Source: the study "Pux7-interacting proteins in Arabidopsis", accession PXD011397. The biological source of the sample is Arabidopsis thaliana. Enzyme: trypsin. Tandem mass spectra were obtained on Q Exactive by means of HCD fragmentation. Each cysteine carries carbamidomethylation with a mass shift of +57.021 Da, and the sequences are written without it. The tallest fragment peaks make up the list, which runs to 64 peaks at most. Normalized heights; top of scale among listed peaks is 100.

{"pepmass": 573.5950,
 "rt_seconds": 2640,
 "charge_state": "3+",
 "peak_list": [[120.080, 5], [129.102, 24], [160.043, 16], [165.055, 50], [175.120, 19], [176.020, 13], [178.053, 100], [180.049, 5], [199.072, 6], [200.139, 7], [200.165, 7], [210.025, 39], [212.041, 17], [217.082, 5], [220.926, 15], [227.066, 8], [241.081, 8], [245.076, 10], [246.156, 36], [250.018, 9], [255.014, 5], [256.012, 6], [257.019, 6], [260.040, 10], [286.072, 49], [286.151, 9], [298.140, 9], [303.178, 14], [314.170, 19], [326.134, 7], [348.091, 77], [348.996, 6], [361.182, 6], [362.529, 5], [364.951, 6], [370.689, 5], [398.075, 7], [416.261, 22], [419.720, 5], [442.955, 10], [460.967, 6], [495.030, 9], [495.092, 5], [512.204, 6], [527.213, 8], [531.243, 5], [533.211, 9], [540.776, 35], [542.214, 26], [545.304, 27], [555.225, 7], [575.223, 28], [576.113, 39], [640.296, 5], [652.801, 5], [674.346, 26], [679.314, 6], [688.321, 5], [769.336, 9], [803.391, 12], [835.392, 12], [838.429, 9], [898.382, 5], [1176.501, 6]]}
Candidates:
- EDVAKDEEEEELQR (confidence 99%)
Calculated monoisotopic mass: 1717.7643 Da
Mass error: -0.6 ppm
Matched intensity: 21%
Bonds covered: 11 of 13
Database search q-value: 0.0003
Stretches of unproven order: E1-D2
Peak annotations:
175.120: y1
303.178: y2
416.261: y3
545.304: y4
674.346: y5
803.391: y6
531.243: y8++
1176.501: y9
652.801: y10++
688.321: y11++
245.076: b2
286.151: y2-NH3
679.314: y11-H2O++
227.066: b2-H2O
326.134: b3-H2O
640.296: b6-H2O
769.336: b7-H2O
898.382: b8-H2O
217.082: a2